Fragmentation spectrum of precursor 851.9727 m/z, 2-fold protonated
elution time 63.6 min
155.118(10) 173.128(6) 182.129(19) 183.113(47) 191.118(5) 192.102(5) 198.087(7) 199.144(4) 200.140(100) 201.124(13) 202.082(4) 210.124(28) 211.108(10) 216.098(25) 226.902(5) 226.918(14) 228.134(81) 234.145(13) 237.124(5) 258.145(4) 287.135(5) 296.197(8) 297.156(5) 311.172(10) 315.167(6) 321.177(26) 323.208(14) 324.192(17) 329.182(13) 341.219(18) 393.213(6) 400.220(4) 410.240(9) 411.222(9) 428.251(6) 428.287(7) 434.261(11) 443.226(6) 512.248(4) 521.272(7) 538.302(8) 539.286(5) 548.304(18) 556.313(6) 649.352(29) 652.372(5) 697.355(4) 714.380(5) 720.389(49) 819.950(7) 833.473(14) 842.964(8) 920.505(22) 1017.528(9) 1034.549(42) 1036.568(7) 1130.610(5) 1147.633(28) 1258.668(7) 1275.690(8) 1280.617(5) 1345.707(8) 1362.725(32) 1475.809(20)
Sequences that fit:
1) QVISQLNSIATNLSSK: 99%
Modifications: none | Error: +2.8 ppm | Cleavages seen: 13 of 15 | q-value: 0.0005 | Source protein: Myosin heavy chain V (MyoV, Q9U487) | Residues: 1354-1369 | Precursor neutral mass: 1701.931 Da | Order not shown by the fragments: Q1-V2, S15-K16
Annotated peaks:
155.118(10)[?] 173.128(6)[internal-IS-CO] 182.129(19)[?] 183.113(47)[internal-IS-H2O] 191.118(5)[?] 192.102(5)[?] 198.087(7)[internal-SQ-H2O] 199.144(4)[?] 200.140(100)[a2] 201.124(13)[internal-IS] 202.082(4)[internal-NS] 210.124(28)[b2-H2O] 211.108(10)[b2-NH3] 216.098(25)[internal-SQ] 226.902(5)[?] 226.918(14)[?] 228.134(81)[b2] 234.145(13)[y2] 237.124(5)[?] 258.145(4)[?] 287.135(5)[internal-ATN] 296.197(8)[?] 297.156(5)[internal-LNS-H2O] 311.172(10)[internal-ISQ-H2O] 315.167(6)[internal-LNS] 321.177(26)[y3] 323.208(14)[b3-H2O] 324.192(17)[b3-NH3] 329.182(13)[internal-ISQ] 341.219(18)[b3] 393.213(6)[?] 400.220(4)[internal-IATN] 410.240(9)[b4-H2O] 411.222(9)[b4-NH3] 428.251(6)[b4] 428.287(7)[?] 434.261(11)[y4] 443.226(6)[internal-SQLN] 512.248(4)[?] 521.272(7)[?] 538.302(8)[b5-H2O] 539.286(5)[b5-NH3] 548.304(18)[y5] 556.313(6)[b5] 649.352(29)[y6] 652.372(5)[b6-NH3] 697.355(4)[?] 714.380(5)[?] 720.389(49)[y7] 819.950(7)[?] 833.473(14)[y8] 842.964(8)[precursor-H2O^2] 920.505(22)[y9] 1017.528(9)[y10-NH3] 1034.549(42)[y10] 1036.568(7)[?] 1130.610(5)[y11-NH3] 1147.633(28)[y11] 1258.668(7)[y12-NH3] 1275.690(8)[y12] 1280.617(5)[?] 1345.707(8)[y13-NH3] 1362.725(32)[y13] 1475.809(20)[y14]

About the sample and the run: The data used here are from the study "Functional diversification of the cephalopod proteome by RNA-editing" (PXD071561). The sample material stems from Doryteuthis pealeii. Digest: trypsin. Which instrument and fragmentation? Orbitrap Exploris 480 and HCD.